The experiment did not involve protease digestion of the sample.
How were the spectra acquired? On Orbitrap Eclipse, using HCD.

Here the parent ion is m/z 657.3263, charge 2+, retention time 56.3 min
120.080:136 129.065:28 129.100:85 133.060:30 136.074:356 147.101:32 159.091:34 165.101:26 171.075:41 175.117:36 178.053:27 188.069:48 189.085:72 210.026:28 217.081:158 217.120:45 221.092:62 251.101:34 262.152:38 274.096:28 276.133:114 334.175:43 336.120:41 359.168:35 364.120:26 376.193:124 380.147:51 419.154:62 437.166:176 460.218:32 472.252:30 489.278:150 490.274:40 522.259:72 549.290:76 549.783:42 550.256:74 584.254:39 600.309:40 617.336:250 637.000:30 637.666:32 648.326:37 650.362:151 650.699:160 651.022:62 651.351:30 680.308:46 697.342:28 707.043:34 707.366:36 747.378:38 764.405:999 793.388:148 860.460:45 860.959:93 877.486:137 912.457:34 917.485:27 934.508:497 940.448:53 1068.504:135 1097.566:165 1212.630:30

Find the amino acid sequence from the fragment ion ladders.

The precursor, m/z 657.3263 with charge state 2+, has neutral mass 1312.638 Da.

From the C-terminus, the y series, with water plus one proton (19.018) as its origin:
y1 175.117: +156.099 = R
y2 262.152: +87.035 = S
y3 376.193: +114.041 = N
y4 489.278: +113.085 = L/I
y5 617.336: +128.058 = Q
y6 764.405: +147.069 = F
y7 877.486: +113.081 = L/I
y8 934.508: +57.022 = G
y9 1097.566: +163.058 = Y
Gap from the last y ion to MH+: 216.08 = possibly D + T, or E + S (order not shown)

b ions: N-terminus first, starting mass one proton (1.007):
b2 217.081: +216.074 = possibly D + T, or E + S (order not shown)
b3 380.147: +163.066 = Y
b4 437.166: +57.019 = G
b5 550.256: +113.090 = L/I

Combined: [216.074 Da]YGLFQLNSR. These steps give only the mass of each gap. Leu and Ile weigh the same, so both are written L.

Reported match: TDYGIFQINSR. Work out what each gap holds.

216.074: TD, 216.075 by calculation
The whole peptide comes to 1312.641 Da, against 1312.638 measured.

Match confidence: confident
Assigned peaks:
imm(F): 120.080
imm(Y): 136.074
y1: 175.117
a2: 189.085
b2: 217.081
internal YG: 221.092
y2: 262.152
internal FQ: 276.133
internal YGI: 334.175
internal DYG: 336.120
y3-NH3: 359.168
y3: 376.193
b3: 380.147
b4-H2O: 419.154
b4: 437.166
y4-NH3: 472.252
y4: 489.278
a5: 522.259
y9++: 549.290
b5: 550.256
y5-NH3: 600.309
y5: 617.336
prec-H2O++: 648.326
y6-NH3: 747.378
y6: 764.405
y7-NH3: 860.460
y7: 877.486
y8-NH3: 917.485
y8: 934.508
y9: 1097.566